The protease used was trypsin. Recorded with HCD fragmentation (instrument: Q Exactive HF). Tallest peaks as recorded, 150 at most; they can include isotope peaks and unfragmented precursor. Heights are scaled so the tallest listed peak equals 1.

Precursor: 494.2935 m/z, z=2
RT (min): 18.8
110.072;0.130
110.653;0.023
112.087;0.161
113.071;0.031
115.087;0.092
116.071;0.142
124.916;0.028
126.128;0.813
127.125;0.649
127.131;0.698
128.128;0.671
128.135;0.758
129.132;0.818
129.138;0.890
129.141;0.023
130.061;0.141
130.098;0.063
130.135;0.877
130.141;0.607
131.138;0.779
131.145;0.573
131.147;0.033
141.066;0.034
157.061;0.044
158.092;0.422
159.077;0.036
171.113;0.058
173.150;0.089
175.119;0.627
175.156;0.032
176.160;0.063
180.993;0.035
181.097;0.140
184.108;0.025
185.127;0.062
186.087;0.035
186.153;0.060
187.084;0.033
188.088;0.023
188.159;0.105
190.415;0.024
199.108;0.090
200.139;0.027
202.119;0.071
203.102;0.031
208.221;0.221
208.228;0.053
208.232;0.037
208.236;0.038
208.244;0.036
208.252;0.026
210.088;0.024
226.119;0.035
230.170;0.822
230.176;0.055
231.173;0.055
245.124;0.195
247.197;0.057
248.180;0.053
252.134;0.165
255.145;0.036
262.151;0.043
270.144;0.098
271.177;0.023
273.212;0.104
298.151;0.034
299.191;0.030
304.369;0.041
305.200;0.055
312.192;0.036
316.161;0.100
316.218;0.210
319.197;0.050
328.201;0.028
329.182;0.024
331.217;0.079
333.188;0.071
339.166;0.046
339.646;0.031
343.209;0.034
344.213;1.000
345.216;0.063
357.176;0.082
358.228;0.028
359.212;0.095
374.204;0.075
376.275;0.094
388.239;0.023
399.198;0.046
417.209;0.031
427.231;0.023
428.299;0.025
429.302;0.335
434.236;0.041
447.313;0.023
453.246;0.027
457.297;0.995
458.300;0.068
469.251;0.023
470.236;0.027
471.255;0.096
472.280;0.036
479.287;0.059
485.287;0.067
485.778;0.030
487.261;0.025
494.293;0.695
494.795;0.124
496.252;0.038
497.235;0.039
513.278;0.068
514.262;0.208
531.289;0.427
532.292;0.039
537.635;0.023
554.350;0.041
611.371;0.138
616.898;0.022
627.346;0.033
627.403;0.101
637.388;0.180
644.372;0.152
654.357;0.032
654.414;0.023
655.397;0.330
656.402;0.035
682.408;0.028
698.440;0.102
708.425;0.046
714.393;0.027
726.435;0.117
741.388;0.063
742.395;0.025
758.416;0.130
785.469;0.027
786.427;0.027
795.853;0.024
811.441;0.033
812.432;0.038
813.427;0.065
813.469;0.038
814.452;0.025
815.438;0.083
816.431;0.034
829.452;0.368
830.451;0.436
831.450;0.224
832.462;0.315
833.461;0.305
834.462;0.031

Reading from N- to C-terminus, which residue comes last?
That is arginine (R).

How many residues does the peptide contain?
7 residues.

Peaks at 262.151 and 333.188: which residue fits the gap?
The match is alanine (A): gap 71.037, residue mass 71.037.

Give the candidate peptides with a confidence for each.
[TMT6plex]-NLPTASR 99%

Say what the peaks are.
m/z 175.12: y1
m/z 262.15: y2
m/z 333.19: y3
m/z 434.24: y4
m/z 531.29: y5
m/z 644.37: y6
m/z 344.21: b1
m/z 457.30: b2
m/z 554.35: b3
m/z 655.40: b4
m/z 726.44: b5
m/z 813.47: b6
m/z 158.09: y1-NH3
m/z 245.12: y2-NH3
m/z 316.16: y3-NH3
m/z 417.21: y4-NH3
m/z 513.28: y5-H2O
m/z 514.26: y5-NH3
m/z 627.35: y6-NH3
m/z 637.39: b4-H2O
m/z 708.43: b5-H2O
m/z 316.22: a1
m/z 429.30: a2
m/z 627.40: a4
m/z 698.44: a5
m/z 785.47: a6
m/z 485.29: prec-H2O++
m/z 485.78: prec-NH3++
m/z 494.29: prec++
m/z 141.07: internal-AS-H2O
m/z 159.08: internal-AS
m/z 171.11: internal-PT-CO
m/z 181.10: internal-PT-H2O
m/z 199.11: internal-PT
m/z 252.13: internal-PTA-H2O
m/z 270.14: internal-PTA
m/z 312.19: internal-LPT
m/z 357.18: internal-PTAS
m/z 112.09: R-NH3 immonium
m/z 230.17: intact tag
m/z 126.13: reporter
m/z 127.13: reporter
m/z 127.13: reporter
m/z 128.13: reporter
m/z 128.14: reporter
m/z 129.13: reporter
m/z 129.14: reporter
m/z 129.14: reporter
m/z 130.14: reporter
m/z 130.14: reporter
m/z 131.14: reporter
m/z 131.15: reporter
m/z 131.15: reporter
m/z 231.17: intact tag iso1
m/z 345.22: b1 iso1
m/z 458.30: b2 iso1
m/z 494.80: prec++ iso1
m/z 532.29: y5 iso1
m/z 656.40: b4 iso1

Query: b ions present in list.
b1, b2, b3, b4, b5 and b6.

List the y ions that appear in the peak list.
y1, y2, y3, y4, y5 and y6.

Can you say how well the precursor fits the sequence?
Theory gives m/z 494.2929; the error is then +1.3 ppm.

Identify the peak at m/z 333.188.
You are looking at y3 at m/z 333.188, which corresponds to the last 3 residues (ASR), charge 1+.